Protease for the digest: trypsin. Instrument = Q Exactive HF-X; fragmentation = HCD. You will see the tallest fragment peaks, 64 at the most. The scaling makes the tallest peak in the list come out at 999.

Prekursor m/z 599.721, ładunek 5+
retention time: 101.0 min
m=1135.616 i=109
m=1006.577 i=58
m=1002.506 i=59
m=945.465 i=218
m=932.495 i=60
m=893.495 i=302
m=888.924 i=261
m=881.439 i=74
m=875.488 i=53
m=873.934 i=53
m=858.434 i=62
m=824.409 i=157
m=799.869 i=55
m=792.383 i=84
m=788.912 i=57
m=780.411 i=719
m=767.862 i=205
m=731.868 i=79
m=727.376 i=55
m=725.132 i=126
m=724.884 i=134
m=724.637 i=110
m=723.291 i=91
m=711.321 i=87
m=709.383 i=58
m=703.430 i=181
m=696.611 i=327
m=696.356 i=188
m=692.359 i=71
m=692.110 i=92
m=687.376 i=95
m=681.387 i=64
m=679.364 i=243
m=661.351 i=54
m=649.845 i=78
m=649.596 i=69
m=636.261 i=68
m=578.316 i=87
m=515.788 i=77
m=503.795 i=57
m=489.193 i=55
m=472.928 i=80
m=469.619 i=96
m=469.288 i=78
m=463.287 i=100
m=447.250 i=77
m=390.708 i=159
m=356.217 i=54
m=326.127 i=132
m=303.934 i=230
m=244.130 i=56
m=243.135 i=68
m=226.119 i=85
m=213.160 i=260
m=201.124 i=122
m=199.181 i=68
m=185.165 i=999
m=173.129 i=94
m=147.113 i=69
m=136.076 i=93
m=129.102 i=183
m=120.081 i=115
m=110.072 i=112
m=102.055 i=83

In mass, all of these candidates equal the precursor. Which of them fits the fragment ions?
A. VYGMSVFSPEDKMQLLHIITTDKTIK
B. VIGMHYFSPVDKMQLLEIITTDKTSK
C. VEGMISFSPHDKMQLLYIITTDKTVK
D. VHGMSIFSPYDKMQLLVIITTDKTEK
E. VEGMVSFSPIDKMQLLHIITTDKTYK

B
Matched b and y ions by option: 1 for A, 16 for B, 1 for C, 1 for D and 1 for E.

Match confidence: 99%
Peaks accounted for: 147.113 [y1], 463.287 [y4], 578.316 [y5], 679.364 [y6], 780.411 [y7], 390.708 [y7++], 893.495 [y8], 447.250 [y8++], 1006.577 [y9], 503.795 [y9++], 1135.616 [y10], 681.387 [y12++], 932.495 [y16++], 687.376 [y18+++], 213.160 [b2], 873.934 [b15++], 129.102 [y1-H2O], 661.351 [y6-H2O], 875.488 [y8-H2O], 185.165 [a2], 243.135 [internal LE], 244.130 [internal DK], 326.127 [internal GMH], 356.217 [internal LLE], 489.193 [internal GMHY], 102.055 [imm E], 110.072 [imm H], 120.081 [imm F], 136.076 [imm Y]